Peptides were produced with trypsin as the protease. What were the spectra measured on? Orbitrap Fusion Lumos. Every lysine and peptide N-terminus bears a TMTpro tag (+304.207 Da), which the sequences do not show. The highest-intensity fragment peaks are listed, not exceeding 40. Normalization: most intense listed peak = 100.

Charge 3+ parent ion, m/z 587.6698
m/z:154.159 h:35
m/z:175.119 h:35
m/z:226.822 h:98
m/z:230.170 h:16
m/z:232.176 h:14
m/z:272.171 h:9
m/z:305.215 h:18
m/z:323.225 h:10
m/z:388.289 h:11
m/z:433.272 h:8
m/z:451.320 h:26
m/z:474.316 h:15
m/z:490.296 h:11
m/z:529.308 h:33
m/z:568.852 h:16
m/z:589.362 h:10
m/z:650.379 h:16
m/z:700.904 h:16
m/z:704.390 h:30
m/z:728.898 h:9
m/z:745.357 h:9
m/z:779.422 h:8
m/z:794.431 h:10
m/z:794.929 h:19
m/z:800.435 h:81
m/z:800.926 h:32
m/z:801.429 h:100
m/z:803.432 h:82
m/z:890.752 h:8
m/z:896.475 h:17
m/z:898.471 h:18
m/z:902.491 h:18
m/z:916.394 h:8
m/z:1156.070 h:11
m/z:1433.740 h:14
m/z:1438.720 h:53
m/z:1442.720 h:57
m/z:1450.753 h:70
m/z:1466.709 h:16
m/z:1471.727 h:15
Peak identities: 175.12 y1, 305.22 whole tag, 490.30 b2, 529.31 y5++, 568.85 b5++, 589.36 b3, 650.38 b6++, 700.90 b7++, 704.39 b4
Ranked matches:
#1 GQVDKYTWR [very strong]
Modified residues: only the fixed ones
Precursor error: +0.5 ppm
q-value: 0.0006
Measured neutral mass: 1759.988 Da